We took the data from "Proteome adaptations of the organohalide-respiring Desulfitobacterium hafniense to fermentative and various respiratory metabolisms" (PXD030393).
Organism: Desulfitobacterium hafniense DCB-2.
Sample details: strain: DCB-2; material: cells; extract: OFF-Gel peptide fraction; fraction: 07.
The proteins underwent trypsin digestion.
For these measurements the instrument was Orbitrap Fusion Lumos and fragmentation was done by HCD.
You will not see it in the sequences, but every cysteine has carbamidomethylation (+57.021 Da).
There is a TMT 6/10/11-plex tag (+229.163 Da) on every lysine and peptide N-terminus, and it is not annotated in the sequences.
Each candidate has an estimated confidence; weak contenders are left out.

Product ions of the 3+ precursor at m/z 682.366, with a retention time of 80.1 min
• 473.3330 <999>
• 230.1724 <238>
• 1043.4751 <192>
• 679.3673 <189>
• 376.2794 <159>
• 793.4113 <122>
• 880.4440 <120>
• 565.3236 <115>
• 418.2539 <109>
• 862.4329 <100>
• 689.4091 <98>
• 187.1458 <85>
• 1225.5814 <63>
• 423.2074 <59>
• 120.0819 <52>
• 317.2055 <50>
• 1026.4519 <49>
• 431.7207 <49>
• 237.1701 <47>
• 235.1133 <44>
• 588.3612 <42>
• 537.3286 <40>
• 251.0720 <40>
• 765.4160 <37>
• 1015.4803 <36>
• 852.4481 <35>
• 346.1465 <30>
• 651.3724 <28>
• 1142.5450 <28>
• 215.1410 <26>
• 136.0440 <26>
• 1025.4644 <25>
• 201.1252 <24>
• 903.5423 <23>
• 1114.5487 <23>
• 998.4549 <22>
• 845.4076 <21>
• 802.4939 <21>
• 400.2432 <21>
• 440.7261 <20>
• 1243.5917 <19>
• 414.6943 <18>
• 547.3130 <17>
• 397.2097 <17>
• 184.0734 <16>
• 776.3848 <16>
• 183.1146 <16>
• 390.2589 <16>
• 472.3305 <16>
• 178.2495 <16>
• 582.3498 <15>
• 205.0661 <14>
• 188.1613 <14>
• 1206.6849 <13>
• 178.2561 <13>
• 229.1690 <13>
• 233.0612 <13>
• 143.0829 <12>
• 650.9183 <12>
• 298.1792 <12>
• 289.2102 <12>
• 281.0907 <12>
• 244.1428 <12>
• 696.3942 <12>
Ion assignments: 473.3330 -> y2 | 230.1724 -> whole tag | 1043.4751 -> b7 | 679.3673 -> b4 | 376.2794 -> y1 | 793.4113 -> b5 | 880.4440 -> b6 | 565.3236 -> b3 | 418.2539 -> b2 | 862.4329 -> b6-H2O | 689.4091 -> y4 | 187.1458 -> internal-TI-CO | 1225.5814 -> b9-H2O | 120.0819 -> imm(F) | 317.2055 -> b1 | 1026.4519 -> b7-NH3 | 237.1701 -> y2²⁺ | 588.3612 -> y3 | 537.3286 -> a3 | 251.0720 -> internal-SM[Dioxidation] | 765.4160 -> a5 | 1015.4803 -> a7 | 852.4481 -> a6 | 651.3724 -> a4 | 1142.5450 -> b8 | 215.1410 -> internal-TI | 1025.4644 -> b7-H2O | 201.1252 -> internal-VT | 903.5423 -> y6 | 1114.5487 -> a8 | 802.4939 -> y5 | 400.2432 -> b2-H2O | 1243.5917 -> b9 | 547.3130 -> b3-H2O | 776.3848 -> b5-NH3 | 183.1146 -> internal-VT-H2O | 390.2589 -> a2 | 233.0612 -> internal-SM[Dioxidation]-H2O | 289.2102 -> a1
Call: STFNNSM[Dioxidation]VTITDPK - highly likely, 90%
Theoretical neutral mass: 2044.0553 Da
Backbone bonds with an ion: 13 of 13
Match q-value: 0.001
Protein's organism: Desulfitobacterium hafniense
Order not shown by the fragments: none